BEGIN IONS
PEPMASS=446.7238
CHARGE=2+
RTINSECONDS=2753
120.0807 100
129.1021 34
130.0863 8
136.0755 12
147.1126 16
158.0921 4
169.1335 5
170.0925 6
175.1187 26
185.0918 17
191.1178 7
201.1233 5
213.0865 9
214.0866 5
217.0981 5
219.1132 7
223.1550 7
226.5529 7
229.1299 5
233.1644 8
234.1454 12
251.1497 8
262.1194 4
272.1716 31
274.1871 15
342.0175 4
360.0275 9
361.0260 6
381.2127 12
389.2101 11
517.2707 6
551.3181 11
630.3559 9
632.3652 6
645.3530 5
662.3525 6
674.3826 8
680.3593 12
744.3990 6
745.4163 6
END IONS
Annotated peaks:
| m/z | ion |
|---|---|
| 120.08 | F immonium |
| 129.10 | y1-H2O |
| 130.09 | y1-NH3 |
| 147.11 | y1 |
| 185.09 | a2 |
| 213.09 | b2 |
| 234.15 | y2 |
| 381.21 | y3 |
| 389.21 | y7^2 |
| 551.32 | y5 |
| 662.35 | y6-H2O |
| 680.36 | y6 |
Potential peptides:
1. DPEGIFSK	99%
Modifications: none
Elemental formula: C40H61N9O14
Calculated mass: 891.4338 Da
Explained intensity: 51%
Backbone bonds with an ion: 6 of 7
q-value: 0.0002
Taxon: Fervidobacterium pennivorans
Precursor neutral mass: 891.433 Da
Residues whose order the peaks leave open: G4-I5

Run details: Sample organism: Fervidobacterium pennivorans DSM 9078. Experimental condition: strain: DSM 9078; genome: CP003260. Proteins were proteolysed with trypsin. MS/MS acquired on Orbitrap Exploris 480.